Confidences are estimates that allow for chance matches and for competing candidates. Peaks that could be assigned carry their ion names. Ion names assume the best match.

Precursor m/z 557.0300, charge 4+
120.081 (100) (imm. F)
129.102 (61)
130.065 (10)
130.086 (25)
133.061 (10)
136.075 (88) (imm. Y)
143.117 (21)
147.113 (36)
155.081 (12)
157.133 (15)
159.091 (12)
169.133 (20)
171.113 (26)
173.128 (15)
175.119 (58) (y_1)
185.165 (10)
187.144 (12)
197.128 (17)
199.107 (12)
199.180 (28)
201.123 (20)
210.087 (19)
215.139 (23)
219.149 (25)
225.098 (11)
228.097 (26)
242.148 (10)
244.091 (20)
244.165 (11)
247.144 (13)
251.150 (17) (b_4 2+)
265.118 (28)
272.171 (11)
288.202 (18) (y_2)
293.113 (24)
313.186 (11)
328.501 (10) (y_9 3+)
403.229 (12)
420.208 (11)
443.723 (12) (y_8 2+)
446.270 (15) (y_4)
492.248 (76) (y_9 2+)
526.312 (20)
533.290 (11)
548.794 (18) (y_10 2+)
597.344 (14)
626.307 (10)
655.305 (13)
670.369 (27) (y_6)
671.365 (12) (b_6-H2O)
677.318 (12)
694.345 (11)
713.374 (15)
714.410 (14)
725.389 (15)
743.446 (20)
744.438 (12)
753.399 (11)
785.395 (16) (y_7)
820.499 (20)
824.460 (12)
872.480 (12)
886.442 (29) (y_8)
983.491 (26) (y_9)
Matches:
1. MKIQTSFYELPTDSHASLR selected as M+1 (confidence 90%)
Modifications: none
Formula: C98H154N26O31S
Calculated mass: 2223.0994 Da
Intensity explained: 38%
Cleavages seen: 9 of 18
Taxon: Homo sapiens
Observed mass: 2224.091 Da (M+1 peak)
Residues whose order the peaks leave open: M1-Q4, T5-E9, S14-H15, A16-S17

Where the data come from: Taxon: Homo sapiens. The peptides come from proteins digested with trypsin. Fragmentation by HCD.